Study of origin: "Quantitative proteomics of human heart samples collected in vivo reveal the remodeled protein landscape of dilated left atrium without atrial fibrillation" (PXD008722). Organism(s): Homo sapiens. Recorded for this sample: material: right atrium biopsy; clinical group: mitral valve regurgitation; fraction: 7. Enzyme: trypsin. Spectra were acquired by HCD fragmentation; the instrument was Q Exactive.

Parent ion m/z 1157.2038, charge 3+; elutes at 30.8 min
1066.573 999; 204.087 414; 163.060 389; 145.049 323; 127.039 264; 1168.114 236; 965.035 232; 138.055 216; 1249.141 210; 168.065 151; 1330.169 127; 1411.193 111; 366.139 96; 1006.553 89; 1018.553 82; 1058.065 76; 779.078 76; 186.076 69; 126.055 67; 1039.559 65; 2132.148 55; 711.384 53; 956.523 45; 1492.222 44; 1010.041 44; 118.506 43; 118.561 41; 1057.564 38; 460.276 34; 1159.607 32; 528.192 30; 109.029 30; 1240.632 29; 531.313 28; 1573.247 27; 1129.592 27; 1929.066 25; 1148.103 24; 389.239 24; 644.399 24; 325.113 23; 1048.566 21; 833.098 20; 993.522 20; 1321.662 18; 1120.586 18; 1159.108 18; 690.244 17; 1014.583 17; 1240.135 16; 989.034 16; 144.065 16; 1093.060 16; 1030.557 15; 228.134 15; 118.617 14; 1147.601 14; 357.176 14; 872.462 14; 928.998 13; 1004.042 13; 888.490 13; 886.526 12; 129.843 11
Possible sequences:
1. NLEKN[Glycan:HexNAc2Hex7]STKQEILAALEK [probable, 90%]
Molecular formula: C141H241N25O74 | Calculated monoisotopic mass: 3468.5864 Da | Backbone bonds with an ion: 8 of 16 | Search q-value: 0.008 | Protein: Prosaposin (PSAP, P07602) | Precursor neutral mass: 3468.590 Da | Residues whose order the peaks leave open: N1-L2, K4-K8, E10-I11, L15-K17
Annotated peaks: HexNAc fragment oxonium = 138.055, HexNAc fragment oxonium = 144.065, HexNAc-2H2O oxonium = 168.065, HexNAc-H2O oxonium = 186.076, HexNAc oxonium = 204.087, b2 = 228.134, b3 = 357.176, HexHexNAc oxonium = 366.139, y3 = 389.239, y4 = 460.276, Hex2HexNAc oxonium = 528.192, y5 = 531.313, y6 = 644.399, Y1+++ = 711.384, Y2+++ = 779.078, Y3+++ = 833.098, y8 = 886.526, Y0++ = 965.035, y9 = 1014.583, Y1++ = 1066.573, Y2++ = 1168.114, Y3++ = 1249.141, Y4++ = 1330.169, Y5++ = 1411.193, Y0 = 1929.066, Y1 = 2132.148